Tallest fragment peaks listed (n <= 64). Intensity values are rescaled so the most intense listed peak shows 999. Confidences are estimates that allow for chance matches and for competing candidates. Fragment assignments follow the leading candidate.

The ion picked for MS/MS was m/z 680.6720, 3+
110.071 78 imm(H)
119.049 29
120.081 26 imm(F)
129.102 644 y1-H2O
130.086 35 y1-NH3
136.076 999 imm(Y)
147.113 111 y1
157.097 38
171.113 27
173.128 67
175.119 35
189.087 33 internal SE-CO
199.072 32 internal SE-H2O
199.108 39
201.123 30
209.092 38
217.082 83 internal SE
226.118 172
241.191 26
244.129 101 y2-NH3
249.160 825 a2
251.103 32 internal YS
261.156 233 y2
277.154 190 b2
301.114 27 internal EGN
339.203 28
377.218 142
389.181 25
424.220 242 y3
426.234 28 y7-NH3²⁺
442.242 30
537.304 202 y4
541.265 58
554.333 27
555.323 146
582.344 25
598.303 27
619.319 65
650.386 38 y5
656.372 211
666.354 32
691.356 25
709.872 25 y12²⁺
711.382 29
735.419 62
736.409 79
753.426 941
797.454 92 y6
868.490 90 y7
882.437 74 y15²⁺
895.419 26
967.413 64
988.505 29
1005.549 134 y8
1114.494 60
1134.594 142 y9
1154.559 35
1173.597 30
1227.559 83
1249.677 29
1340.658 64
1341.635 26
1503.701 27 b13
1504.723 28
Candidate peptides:
1) IYSEEGNIEHAFILYNK [0.99]
Monoisotopic mass: 2039.0000 Da
Source protein: STAM-binding protein (STAMBP, O95630)

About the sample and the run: Origin (species): Homo sapiens. Fragment ions were generated by HCD.